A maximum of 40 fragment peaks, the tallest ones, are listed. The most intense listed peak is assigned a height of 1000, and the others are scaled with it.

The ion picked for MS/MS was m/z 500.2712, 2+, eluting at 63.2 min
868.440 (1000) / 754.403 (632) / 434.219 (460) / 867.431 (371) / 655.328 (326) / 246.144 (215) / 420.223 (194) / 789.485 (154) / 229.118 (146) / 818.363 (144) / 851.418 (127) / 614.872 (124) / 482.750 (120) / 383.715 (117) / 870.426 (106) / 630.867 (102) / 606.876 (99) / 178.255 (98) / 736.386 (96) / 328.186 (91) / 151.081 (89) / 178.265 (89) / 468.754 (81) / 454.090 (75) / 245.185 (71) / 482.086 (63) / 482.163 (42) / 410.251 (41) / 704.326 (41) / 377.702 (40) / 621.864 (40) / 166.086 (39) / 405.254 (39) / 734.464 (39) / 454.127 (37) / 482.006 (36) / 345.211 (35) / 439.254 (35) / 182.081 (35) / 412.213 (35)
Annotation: 246.144 y2 +NL | 345.211 y3 +V | 439.254 b4 | 655.328 b6 +SE | 754.403 b7 +V | 868.440 b8 +N | 229.118 y2-17 | 328.186 y3-17 | 736.386 b7-18 | 851.418 b8-17
Candidate sequences: {"IPVESEVNL": 0.99}
Error: -0.6 ppm; Explained intensity: 47%; Bonds covered: 4 of 8; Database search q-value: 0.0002; Source protein: Lymphoid-specific helicase (HELLS, Q9NRZ9); Observed mass: 998.528 Da

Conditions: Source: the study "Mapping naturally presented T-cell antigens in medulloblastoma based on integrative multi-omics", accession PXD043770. Source organism: Homo sapiens. Conditions of this sample: material: brain tumor tissue; clinical group: medulloblastoma; extract: HLA class I immunoprecipitation (W6/32). Enzyme field: none; sample not digested. The fragmentation method was CID, and the measurements were made on Orbitrap Fusion Lumos.